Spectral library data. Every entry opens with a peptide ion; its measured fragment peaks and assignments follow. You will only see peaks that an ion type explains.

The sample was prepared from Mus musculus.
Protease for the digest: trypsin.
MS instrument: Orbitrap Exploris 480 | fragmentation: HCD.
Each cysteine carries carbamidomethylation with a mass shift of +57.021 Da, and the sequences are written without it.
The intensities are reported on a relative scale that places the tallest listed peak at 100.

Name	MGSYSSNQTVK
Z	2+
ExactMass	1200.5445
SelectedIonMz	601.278
#Ion m/z	RA	ion
129.102	23	y(1)-H2O+
130.086	17	y(1)-NH3+
136.075	44	imm(Y)
145.061	5	GS internal
147.113	32	y(1)+
161.074	16	a(2)+
189.069	46	b(2)+
201.123	3	TV internal
223.107	35	SY-CO internal
243.109	5	NQ internal
246.181	7	y(2)+
248.107	4	a(3)+
251.102	9	SY internal
258.090	17	b(3)-H2O+
276.101	38	b(3)+
330.142	3	SNQ internal
347.228	17	y(3)+
417.171	5	SSNQ internal
431.188	4	SNQT internal
457.280	4	y(4)-H2O+
458.257	7	y(4)-NH3+
475.286	6	y(4)+
498.239	7	y(9)-H2O++
526.757	3	y(10)-H2O++
589.329	15	y(5)+
658.345	4	y(6)-H2O+
659.338	3	y(6)-NH3+
676.361	38	y(6)+
763.393	100	y(7)+
908.446	4	y(8)-H2O+
909.435	5	y(8)-NH3+
926.454	31	y(8)+
995.470	3	y(9)-H2O+
1013.490	24	y(9)+
1052.498	10	y(10)-H2O+
1070.510	56	y(10)+
How sure: 99%

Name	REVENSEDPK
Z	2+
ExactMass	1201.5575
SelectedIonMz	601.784
#Ion m/z	RA	ion
129.102	15	y(1)-H2O+
130.086	3	y(1)-NH3+
147.113	14	y(1)+
226.155	14	y(2)-H2O+
227.137	2	y(2)-NH3+
244.165	81	y(2)+
359.190	1	y(3)+
497.233	1	b(4)-NH3+
514.260	4	b(4)+
593.269	2	p-NH3++
628.306	3	b(5)+
715.338	2	b(6)+
816.385	4	a(7)+
827.353	2	b(7)-NH3+
844.375	7	b(7)+
941.406	2	b(8)-H2O+
942.382	13	b(8)-NH3+
959.406	100	b(8)+
How sure: 99%

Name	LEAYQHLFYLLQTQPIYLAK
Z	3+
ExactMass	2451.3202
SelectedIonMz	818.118
#Ion m/z	RA	ion
110.071	25	imm(H)
120.081	100	imm(F)
129.102	24	y(1)-H2O+
130.086	15	y(1)-NH3+
136.076	77	imm(Y)
147.113	25	y(1)+
183.149	20	PI-CO internal
199.180	13	LL-CO internal
201.123	27	y(2)-NH3+
211.144	18	PI internal
212.102	12	QT-H2O internal
215.139	24	a(2)+
218.150	17	y(2)+
227.175	9	LL internal
230.113	14	QT internal
233.164	9	LF-CO internal
235.108	9	AY internal
242.150	23	LQ internal
243.133	26	b(2)+
249.159	10	YL-CO internal
261.158	7	LF internal
277.154	10	YL internal
331.232	14	y(3)+
348.190	7	YLA internal
364.149	8	EAY internal
374.207	25	PIY internal
477.237	10	b(4)+
487.295	13	PIYL internal
494.297	27	y(4)+
522.298	11	y(9)-H2O++
558.330	10	PIYLA internal
561.279	8	HLFY internal
583.287	7	b(9)++
588.272	7	b(5)-NH3+
704.435	83	y(6)+
714.353	8	a(6)+
742.354	22	b(6)+
815.475	16	y(7)-NH3+
832.491	9	y(7)+
855.436	28	b(7)+
933.543	33	y(8)+
984.486	7	b(8)-H2O+
1002.500	41	b(8)+
1044.578	15	y(9)-NH3+
1061.615	16	y(9)+
1137.569	11	a(9)+
1165.569	54	b(9)+
1174.687	10	y(10)+
1278.654	32	b(10)+
1391.726	11	b(11)+
How sure: 99%

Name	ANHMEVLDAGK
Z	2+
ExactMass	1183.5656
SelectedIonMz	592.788
#Ion m/z	RA	ion
110.071	100	imm(H)
129.102	39	y(1)-H2O+
130.086	17	y(1)-NH3+
147.113	31	y(1)+
158.092	3	a(2)+
186.087	2	b(2)+
186.123	8	y(2)-H2O+
187.109	2	y(2)-NH3+
201.123	3	EV-CO internal
204.134	24	y(2)+
229.117	4	EV internal
252.109	3	NH internal
257.160	3	y(3)-H2O+
261.091	4	ME internal
269.105	5	HM internal
275.171	27	y(3)+
305.135	9	b(3)-H2O+
306.117	8	b(3)-NH3+
323.145	19	b(3)+
360.158	3	MEV internal
390.201	12	y(4)+
437.158	2	b(4)-NH3+
454.184	4	b(4)+
500.250	17	y(9)++
503.283	7	y(5)+
557.269	3	y(10)++
566.200	5	b(5)-NH3+
602.351	6	y(6)+
665.272	4	b(6)-NH3+
682.299	7	b(6)+
713.382	3	y(7)-H2O+
714.373	3	y(7)-NH3+
731.393	13	y(7)+
844.418	4	y(8)-H2O+
862.433	17	y(8)+
893.377	3	b(8)-NH3+
910.409	5	b(8)+
999.490	3	y(9)+
How sure: 99%